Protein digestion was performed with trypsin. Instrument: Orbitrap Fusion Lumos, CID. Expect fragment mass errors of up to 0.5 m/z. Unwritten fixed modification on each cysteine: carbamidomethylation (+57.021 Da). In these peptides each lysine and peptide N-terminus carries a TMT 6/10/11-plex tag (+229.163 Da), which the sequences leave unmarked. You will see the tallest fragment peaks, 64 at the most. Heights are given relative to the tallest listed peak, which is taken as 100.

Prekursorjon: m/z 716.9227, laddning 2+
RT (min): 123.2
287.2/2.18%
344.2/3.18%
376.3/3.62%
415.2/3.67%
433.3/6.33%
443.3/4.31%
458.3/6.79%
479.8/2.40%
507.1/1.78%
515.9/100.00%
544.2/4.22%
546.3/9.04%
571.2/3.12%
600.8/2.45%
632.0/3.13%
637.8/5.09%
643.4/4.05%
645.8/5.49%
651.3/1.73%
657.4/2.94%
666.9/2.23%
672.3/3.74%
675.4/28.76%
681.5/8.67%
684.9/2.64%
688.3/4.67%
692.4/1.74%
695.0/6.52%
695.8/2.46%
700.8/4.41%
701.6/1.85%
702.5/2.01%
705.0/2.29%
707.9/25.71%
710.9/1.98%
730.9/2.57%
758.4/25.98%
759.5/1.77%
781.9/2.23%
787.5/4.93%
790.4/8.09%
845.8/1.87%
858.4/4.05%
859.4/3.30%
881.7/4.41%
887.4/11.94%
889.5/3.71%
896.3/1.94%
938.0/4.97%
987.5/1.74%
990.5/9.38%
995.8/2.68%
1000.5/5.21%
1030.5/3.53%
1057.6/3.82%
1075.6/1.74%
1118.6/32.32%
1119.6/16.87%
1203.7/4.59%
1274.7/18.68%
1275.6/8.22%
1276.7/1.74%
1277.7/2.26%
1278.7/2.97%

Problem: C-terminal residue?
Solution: K, lysine.

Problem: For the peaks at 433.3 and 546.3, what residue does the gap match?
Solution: It works out to 113.0, which fits leucine or isoleucine (L/I) (residue mass 113.1).

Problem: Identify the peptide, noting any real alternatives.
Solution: GGVTVDELGK
Reliability: confident

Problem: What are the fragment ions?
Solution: 376.3 y1; 433.3 y2; 546.3 y3; 675.4 y4; 790.4 y5; 889.5 y6; 990.5 y7; 287.2 b1; 344.2 b2; 443.3 b3; 544.2 b4; 643.4 b5; 758.4 b6; 887.4 b7; 1000.5 b8; 1057.6 b9; 657.4 y4-H2O; 707.9 precursor-H2O²⁺; 759.5 b6 isotope